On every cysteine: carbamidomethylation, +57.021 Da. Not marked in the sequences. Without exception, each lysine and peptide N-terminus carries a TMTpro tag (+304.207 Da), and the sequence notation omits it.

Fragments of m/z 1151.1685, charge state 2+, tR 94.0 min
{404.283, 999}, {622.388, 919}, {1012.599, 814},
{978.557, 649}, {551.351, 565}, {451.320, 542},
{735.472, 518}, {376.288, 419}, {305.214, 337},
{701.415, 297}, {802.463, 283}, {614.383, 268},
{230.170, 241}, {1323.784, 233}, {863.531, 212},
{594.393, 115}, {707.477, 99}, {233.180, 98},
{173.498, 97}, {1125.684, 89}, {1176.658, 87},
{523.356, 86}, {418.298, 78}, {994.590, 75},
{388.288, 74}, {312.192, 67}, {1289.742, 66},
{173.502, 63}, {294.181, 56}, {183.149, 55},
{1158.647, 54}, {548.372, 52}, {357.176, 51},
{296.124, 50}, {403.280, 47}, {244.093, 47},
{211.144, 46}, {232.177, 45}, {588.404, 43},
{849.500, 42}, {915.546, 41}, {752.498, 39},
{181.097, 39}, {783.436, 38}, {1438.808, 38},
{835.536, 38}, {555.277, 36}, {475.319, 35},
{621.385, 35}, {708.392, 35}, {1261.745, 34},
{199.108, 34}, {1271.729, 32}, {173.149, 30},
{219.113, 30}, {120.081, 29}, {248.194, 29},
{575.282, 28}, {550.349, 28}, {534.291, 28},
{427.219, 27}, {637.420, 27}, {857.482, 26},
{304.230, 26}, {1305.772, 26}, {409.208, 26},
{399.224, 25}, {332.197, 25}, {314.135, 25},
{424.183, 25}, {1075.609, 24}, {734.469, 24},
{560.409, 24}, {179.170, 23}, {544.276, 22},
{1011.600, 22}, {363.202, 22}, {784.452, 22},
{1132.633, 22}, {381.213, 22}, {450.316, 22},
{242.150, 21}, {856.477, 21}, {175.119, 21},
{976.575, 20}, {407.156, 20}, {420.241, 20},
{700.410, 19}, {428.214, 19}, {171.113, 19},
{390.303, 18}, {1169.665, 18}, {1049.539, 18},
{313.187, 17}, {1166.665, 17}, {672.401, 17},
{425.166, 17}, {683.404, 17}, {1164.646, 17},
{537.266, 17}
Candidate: VFAIQDPTLPLTSYK - 99%
Elemental formula: C96[13C]14H175N19[15N]4O29 | Error: -2.3 ppm | Share of listed intensity explained: 83% | Backbone bonds with an ion: 14 of 14 | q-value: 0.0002 | From protein: Phosphoinositide 3-kinase regulatory subunit 4 (Pik3r4, P0C0R5) | Precursor neutral mass: 2300.322 Da
Identified fragments:
  120.081 imm(F)
  171.113 internal PT-CO
  181.097 internal PT-H2O
  183.149 internal LP-CO
  199.108 internal PT
  211.144 internal LP
  219.113 internal FA
  242.150 internal IQ
  244.093 internal QD
  294.181 internal PTL-H2O
  296.124 internal DPT-H2O
  305.214 cleaved tag
  312.192 internal PTL
  313.187 internal AIQ
  314.135 internal DPT
  332.197 internal FAI
  357.176 internal IQD
  376.288 a1
  399.224 internal PLTS
  404.283 b1
  427.219 internal DPTL
  428.214 internal AIQD
  451.320 y1
  523.356 a2
  551.351 b2
  594.393 a3
  614.383 y2
  622.388 b3
  683.404 y3-H2O
  701.415 y3
  707.477 a4
  735.472 b4
  784.452 y4-H2O
  802.463 y4
  835.536 a5
  863.531 b5
  915.546 y5
  978.557 b6
  994.590 y6-H2O
  1012.599 y6
  1075.609 b7
  1125.684 y7
  1158.647 b8-H2O
  1176.658 b8
  1261.745 a9
  1271.729 b9-H2O
  1289.742 b9
  1305.772 y9-H2O
  1323.784 y9
  1438.808 y10

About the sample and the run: The origin of the sample is Rattus norvegicus. Experimental condition: material: whole brain. Protease used: trypsin. The instrument was Orbitrap Fusion, and the fragmentation method was HCD.